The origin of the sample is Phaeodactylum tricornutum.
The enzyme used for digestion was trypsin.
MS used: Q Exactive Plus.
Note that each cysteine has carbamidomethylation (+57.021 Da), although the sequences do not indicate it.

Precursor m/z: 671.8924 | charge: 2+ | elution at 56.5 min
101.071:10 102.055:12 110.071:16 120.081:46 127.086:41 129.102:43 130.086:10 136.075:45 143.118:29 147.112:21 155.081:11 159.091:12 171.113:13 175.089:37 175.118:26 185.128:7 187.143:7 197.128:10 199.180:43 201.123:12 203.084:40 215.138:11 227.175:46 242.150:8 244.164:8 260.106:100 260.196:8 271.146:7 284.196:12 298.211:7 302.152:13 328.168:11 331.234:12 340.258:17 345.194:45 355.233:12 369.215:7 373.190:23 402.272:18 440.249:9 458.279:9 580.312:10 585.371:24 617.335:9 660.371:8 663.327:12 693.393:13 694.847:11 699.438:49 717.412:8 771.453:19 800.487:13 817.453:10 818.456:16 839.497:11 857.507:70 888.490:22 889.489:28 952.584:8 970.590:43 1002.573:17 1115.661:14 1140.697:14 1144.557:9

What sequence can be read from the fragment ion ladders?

In neutral form, the 2+ precursor at m/z 671.8924 has a mass of 1341.770 Da.

y series read C-terminus first; origin at water plus a proton (19.018):
y1 147.112: +128.094 = K
y2 260.196: +113.084 = L/I
y3 331.234: +71.038 = A
y4 402.272: +71.038 = A
y(n) 699.438: +297.166 = an open gap
y(n) 800.487: +101.049 = T
y(n) 857.507: +57.020 = G
y(n) 970.590: +113.083 = L/I
y(n) 1140.697: +170.107 = perhaps A + V, or G + L/I (order unknown)
Difference between MH+ and the last y ion: 202.08 = perhaps A + M, or T + T (order unknown)

b ions in order from the N-terminus, measured from a proton (1.007):
b2 203.084: +202.077 = perhaps A + M, or D + S, or T + T (order unknown)
b3 260.106: +57.022 = G
b4 373.190: +113.084 = L/I

Result: (202.077 Da)GLLGT(297.166 Da)AALK, incomplete where a mass is shown. Each L may be isoleucine.

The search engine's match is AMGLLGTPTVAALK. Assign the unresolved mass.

AM weighs 202.078, for the gap of 202.077.
PTV weighs 297.169, for the gap of 297.166.
Total: 1341.769 Da calculated, 1341.770 Da from the precursor.

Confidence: confident
Marked peaks: [(129.102, "y1-H2O"), (130.086, "y1-NH3"), (147.112, "y1"), (175.089, "a2"), (203.084, "b2"), (242.150, "int. VAA"), (260.106, "b3"), (260.196, "y2"), (284.196, "int. GLL"), (302.152, "int. MGL"), (331.234, "y3"), (345.194, "a4"), (355.233, "int. VAAL"), (369.215, "int. LGTP"), (373.190, "b4"), (402.272, "y4"), (440.249, "int. PTVAA"), (699.438, "y7"), (800.487, "y8"), (839.497, "y9-H2O"), (857.507, "y9"), (952.584, "y10-H2O"), (970.590, "y10"), (1140.697, "y12")]
Further peaks fit a co-eluting peptide: LILIATVSQGGLR, 2+, precursor 670.92. Ions: y1 175.118, b2 227.175, b3 340.258, y6 617.335, y8 817.453, y9 888.490